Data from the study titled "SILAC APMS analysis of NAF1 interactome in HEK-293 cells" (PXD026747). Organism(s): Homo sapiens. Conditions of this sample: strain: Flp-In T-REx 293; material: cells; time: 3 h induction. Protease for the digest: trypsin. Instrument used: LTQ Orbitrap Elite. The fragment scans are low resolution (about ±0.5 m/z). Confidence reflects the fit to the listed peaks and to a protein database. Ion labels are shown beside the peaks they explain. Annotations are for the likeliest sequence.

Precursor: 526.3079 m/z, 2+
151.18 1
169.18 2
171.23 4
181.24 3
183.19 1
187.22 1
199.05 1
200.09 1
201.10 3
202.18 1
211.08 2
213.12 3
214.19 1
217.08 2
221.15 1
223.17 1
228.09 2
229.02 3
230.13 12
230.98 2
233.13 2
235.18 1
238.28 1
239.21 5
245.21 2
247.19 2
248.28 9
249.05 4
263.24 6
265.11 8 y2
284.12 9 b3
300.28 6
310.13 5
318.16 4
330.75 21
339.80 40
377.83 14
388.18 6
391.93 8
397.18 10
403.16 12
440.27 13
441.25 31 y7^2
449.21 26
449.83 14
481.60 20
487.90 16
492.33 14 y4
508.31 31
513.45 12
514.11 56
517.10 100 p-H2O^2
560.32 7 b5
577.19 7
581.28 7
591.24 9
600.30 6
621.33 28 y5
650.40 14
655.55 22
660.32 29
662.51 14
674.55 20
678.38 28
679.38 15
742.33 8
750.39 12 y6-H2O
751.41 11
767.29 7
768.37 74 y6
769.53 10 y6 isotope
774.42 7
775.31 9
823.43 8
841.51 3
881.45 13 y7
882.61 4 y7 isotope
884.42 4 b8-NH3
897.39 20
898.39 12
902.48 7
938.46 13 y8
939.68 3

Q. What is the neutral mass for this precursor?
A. Multiplying (m/z − 1.00728) by 2 gives a neutral mass of 1050.601 Da.

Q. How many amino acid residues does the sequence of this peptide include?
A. Residue count: 9.

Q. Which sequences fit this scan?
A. LGIFENLNK(+4) (very high)

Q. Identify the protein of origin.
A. Phosphatidylinositol-3-phosphate phosphatase MTMR1 (MTMR1, Q13613), residues 194 to 202.